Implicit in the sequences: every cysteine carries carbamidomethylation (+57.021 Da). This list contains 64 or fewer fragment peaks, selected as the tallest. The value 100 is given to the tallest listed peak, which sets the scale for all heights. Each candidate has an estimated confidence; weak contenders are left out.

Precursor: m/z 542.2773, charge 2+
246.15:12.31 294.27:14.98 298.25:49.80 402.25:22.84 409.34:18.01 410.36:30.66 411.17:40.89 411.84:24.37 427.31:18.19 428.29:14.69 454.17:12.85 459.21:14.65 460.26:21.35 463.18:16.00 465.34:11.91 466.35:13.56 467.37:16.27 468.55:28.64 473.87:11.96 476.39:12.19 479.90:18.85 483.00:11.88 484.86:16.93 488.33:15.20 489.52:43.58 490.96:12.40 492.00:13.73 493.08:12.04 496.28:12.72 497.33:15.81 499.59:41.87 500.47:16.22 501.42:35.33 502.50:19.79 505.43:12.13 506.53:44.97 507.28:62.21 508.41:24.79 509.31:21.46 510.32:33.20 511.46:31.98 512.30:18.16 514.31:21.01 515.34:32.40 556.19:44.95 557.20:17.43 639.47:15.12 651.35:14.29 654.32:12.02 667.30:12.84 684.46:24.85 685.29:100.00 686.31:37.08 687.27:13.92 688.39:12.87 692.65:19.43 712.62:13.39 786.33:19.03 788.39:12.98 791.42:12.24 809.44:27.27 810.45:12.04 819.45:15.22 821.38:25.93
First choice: FDK(+8.01)EEEIR(+10.01)
Assignment confidence: 99%
Modifications: a heavy SILAC label on K3 and a heavy SILAC label on R8
Explained intensity: 24%
Source protein: Stalled ribosome sensor GCN1 (GCN1, Q92616)
Residues whose order the peaks leave open: F1-D2, I7-R8
Peaks accounted for: 298.25 = y2 | 427.31 = y3 | 556.19 = y4 | 685.29 = y5 | 821.38 = y6 | 411.17 = y6++ | 786.33 = b6 | 557.20 = y4 13C | 686.31 = y5 13C

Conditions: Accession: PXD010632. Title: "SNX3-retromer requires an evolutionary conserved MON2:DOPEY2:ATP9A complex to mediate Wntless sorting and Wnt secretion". The sample was taken from Homo sapiens. Protease used: trypsin. Spectra from LTQ Orbitrap Velos, fragmentation method CID. The fragment scans are low resolution (about ±0.5 m/z).